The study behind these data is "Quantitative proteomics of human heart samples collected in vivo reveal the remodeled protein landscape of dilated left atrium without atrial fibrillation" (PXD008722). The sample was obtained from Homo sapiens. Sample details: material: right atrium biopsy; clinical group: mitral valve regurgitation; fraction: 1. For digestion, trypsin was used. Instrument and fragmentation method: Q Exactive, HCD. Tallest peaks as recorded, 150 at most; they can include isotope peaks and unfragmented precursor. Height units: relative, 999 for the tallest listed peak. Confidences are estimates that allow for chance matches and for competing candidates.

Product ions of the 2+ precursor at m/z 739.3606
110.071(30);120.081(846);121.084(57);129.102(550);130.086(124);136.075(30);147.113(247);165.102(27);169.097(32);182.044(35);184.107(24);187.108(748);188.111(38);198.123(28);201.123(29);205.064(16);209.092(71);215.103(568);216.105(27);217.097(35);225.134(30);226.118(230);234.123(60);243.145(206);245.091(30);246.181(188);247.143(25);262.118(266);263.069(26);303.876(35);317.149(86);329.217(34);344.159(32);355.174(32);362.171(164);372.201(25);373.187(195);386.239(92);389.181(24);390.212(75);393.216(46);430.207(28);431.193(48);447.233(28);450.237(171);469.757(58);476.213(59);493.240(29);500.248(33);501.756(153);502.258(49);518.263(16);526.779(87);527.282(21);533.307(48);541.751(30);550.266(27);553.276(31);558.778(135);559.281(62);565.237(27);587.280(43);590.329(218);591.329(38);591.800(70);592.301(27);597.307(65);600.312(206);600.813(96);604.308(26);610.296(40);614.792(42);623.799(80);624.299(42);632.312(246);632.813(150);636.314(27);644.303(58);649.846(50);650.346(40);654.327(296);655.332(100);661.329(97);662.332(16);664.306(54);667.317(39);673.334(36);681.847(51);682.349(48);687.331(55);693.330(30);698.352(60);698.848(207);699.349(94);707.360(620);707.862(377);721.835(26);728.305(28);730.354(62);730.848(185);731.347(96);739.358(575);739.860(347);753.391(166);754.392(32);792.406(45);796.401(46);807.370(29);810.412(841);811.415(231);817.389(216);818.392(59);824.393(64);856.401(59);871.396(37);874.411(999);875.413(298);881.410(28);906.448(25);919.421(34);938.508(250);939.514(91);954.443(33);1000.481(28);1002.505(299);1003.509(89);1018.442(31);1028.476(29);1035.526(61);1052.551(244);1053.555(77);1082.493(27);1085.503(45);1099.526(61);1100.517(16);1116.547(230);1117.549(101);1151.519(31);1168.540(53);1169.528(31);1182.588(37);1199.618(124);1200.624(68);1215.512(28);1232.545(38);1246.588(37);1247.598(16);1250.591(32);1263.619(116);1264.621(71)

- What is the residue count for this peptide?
  It has 13 residues.

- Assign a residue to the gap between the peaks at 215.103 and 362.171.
  The interval measures 147.068 and matches phenylalanine (F), residue mass 147.068.

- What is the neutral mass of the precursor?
  1476.707 Da. Working: subtract the proton mass 1.00728 from the m/z, then multiply by 2.

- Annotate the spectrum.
  120.081 [imm F]; 121.084 [imm F 13C]; 129.102 [y1-H2O+]; 130.086 [y1-NH3+]; 136.075 [imm Y]; 147.113 [y1+]; 187.108 [a2+]; 188.111 [a2+ 13C]; 205.064 [int(GM(+15.99))]; 215.103 [b2+]; 216.105 [b2+ 13C]; 234.123 [int(FN-CO)]; 243.145 [int(NK)]; 246.181 [y2+]; 247.143 [int(VF)]; 262.118 [int(FN)]; 329.217 [y3-CH4SO+]; 344.159 [b3-H2O+]; 362.171 [b3+]; 386.239 [y4-CH4SO+]; 390.212 [int(FNK)]; 393.216 [y3+]; 447.233 [int(FNKG)]; 450.237 [y4+]; 469.757 [y9-CH4SO++]; 476.213 [b4+]; 493.240 [y9-NH3++]; 501.756 [y9++]; 502.258 [y9++ 13C]; 526.779 [y10-CH4SO++]; 527.282 [y10-CH4SO++ 13C]; 533.307 [y5-CH4SO+]; 550.266 [y10-NH3++]; 558.778 [y10++]; 559.281 [y10++ 13C]; 587.280 [b5-NH3+]; 590.329 [y6-CH4SO+]; 591.329 [y6-CH4SO+ 13C]; 597.307 [y5+]; 600.312 [y11-CH4SO++]; 600.813 [y11-CH4SO++ 13C]; 604.308 [b5+]; 623.799 [y11-NH3++]; 624.299 [y11-NH3++ 13C]; 632.312 [y11++]; 632.813 [y11++ 13C]; 644.303 [b6-NH3+]; 649.846 [y12-CH4SO++]; 650.346 [y12-CH4SO++ 13C]; 654.327 [y6+]; 655.332 [y6+ 13C]; 661.329 [b6+]; 662.332 [b6+ 13C]; 673.334 [y12-NH3++]; 681.847 [y12++]; 682.349 [y12++ 13C]; 707.360 [p-CH4SO++]; 707.862 [p-CH4SO++ 13C]; 730.354 [p-H2O++]; 730.848 [p-NH3++]; 731.347 [p-NH3++ 13C]; 739.358 [p++]; 739.860 [p++ 13C]; 753.391 [y7-CH4SO+]; 754.392 [y7-CH4SO+ 13C]; 796.401 [a7+]; 807.370 [b7-NH3+]; 810.412 [y8-CH4SO+]; 811.415 [y8-CH4SO+ 13C]; 817.389 [y7+]; 818.392 [y7+ 13C]; 824.393 [b7+]; 874.411 [y8+]; 875.413 [y8+ 13C]; 881.410 [b8+]; 938.508 [y9-CH4SO+]; 939.514 [y9-CH4SO+ 13C]; 1000.481 [a9+]; 1002.505 [y9+]; 1003.509 [y9+ 13C]; 1028.476 [b9+]; 1052.551 [y10-CH4SO+]; 1053.555 [y10-CH4SO+ 13C]; 1085.503 [b10+]; 1099.526 [y10-NH3+]; 1116.547 [y10+]; 1117.549 [y10+ 13C]; 1168.540 [b11-CH4SO+]; 1199.618 [y11-CH4SO+]; 1200.624 [y11-CH4SO+ 13C]; 1215.512 [b11-NH3+]; 1232.545 [b11+]; 1246.588 [y11-NH3+]; 1247.598 [y11-NH3+ 13C]; 1263.619 [y11+]; 1264.621 [y11+ 13C]

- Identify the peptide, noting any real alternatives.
  1. DVFNKGYGFGM(+15.99)VK | almost certain

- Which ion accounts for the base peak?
  Ion: y8+. m/z: 874.411. Corresponds to the last 8 residues (GYGFGMVK), charge 1+.

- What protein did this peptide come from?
  Non-selective voltage-gated ion channel VDAC3 (VDAC3, Q9Y277), residues 16 to 28.

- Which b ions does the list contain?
  b2, b3, b4, b5, b6, b7, b8, b9, b10 and b11.